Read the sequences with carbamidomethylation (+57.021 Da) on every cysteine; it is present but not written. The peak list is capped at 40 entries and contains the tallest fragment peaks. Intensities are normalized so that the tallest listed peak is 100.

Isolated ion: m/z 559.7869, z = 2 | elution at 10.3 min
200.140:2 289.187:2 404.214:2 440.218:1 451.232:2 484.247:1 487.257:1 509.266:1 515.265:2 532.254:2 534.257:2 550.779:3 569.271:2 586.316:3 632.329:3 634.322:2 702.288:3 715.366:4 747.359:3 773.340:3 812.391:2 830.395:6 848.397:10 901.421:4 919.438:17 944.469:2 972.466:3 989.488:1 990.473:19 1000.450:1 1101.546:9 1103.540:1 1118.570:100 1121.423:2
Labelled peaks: 200.140 [b2+] | 289.187 [y3+] | 404.214 [y4+] | 487.257 [b5+] | 550.779 [precursor-H2O++] | 586.316 [b6+] | 632.329 [y6+] | 715.366 [b7+] | 747.359 [y7+] | 812.391 [b8-H2O+] | 830.395 [b8+] | 848.397 [y8+] | 901.421 [b9+] | 919.438 [y9+] | 944.469 [a10+] | 972.466 [b10+] | 990.473 [y10+] | 1118.570 [precursor+]
Interpretation: KAATDVEN[+0.9840]AAK
Estimated confidence: near certain, 99%
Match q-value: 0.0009
Stretches of unproven order: none

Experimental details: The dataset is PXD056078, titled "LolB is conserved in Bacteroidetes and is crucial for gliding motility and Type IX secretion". Material from Flavobacterium johnsoniae was analysed. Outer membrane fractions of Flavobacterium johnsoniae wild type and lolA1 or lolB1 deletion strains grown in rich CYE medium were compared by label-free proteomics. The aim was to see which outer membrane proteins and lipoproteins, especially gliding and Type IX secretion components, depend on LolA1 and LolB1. Membranes pelleted by ultracentrifugation, inner membrane solubilized with N-lauroylsarcosine; FASP trypsin digestion; nanoElute2 60 min gradient, C18 25 cm column; timsTOF Pro PASEF; PEAKS label-free quantification. The protein sample was treated with trypsin for digestion. Recorded on timsTOF Pro.